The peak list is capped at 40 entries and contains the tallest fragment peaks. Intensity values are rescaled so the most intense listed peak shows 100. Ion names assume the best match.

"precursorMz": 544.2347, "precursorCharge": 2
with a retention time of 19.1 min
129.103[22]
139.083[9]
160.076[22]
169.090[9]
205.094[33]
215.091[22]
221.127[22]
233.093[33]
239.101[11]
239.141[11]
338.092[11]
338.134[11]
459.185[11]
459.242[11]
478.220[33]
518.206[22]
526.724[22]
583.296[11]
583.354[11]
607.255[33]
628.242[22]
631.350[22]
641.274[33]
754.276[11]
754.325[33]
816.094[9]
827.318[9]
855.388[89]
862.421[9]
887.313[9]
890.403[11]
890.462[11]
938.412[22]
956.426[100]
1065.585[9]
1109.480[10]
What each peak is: y4 478.220 | y5 +E 607.255 | y6 +F 754.325 | y7 +T 855.388 | y8 +T 956.426 | b2 +MT 233.093 | y1-H2O 129.103 | y8-H2O 938.412
Match: MTTFEDSEK - high
Chemical formula: C45H70N10O19S
Error: +0.8 ppm
Share of listed intensity explained: 47%
Protein match: V-type proton ATPase catalytic subunit A (LOC101513091, A0A1S2YNS0)
Measured neutral mass: 1086.455 Da
Stretches of unproven order: D6-K9

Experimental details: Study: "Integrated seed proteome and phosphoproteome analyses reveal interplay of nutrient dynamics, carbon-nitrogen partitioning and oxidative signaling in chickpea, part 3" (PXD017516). This one is from Cicer arietinum. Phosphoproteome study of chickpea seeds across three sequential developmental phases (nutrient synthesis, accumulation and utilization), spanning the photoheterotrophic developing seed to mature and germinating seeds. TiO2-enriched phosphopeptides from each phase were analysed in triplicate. The digestion used trypsin. Acquisition was done on TripleTOF 6600.